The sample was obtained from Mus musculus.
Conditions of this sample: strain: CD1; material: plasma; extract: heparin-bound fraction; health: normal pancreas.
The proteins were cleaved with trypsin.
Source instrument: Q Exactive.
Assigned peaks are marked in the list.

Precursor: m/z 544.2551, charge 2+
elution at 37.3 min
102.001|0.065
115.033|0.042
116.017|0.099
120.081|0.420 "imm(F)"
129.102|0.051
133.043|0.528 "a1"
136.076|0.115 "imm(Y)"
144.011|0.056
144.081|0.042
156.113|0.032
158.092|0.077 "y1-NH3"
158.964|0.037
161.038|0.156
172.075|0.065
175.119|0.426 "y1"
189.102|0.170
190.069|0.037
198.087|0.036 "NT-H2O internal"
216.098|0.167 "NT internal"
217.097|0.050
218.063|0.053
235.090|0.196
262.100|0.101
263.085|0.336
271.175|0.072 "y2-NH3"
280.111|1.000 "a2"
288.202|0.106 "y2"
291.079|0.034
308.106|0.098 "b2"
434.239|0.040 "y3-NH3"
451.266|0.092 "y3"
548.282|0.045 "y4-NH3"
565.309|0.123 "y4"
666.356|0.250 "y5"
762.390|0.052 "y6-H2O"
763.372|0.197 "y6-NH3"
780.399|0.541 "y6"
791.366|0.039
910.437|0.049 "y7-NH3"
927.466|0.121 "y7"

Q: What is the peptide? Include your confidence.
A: C[+57.0215]FNTNYLR (0.99)

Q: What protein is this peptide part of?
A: Extracellular matrix protein 1 (Ecm1, Q61508), residues 517 to 524 (shared; other genes: 2).

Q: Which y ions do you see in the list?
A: y1, y2, y3, y4, y5, y6 and y7.

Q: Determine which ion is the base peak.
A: The peak at m/z 280.111 belongs to a2, i.e. the first 2 residues (CF), charge 1+, minus CO.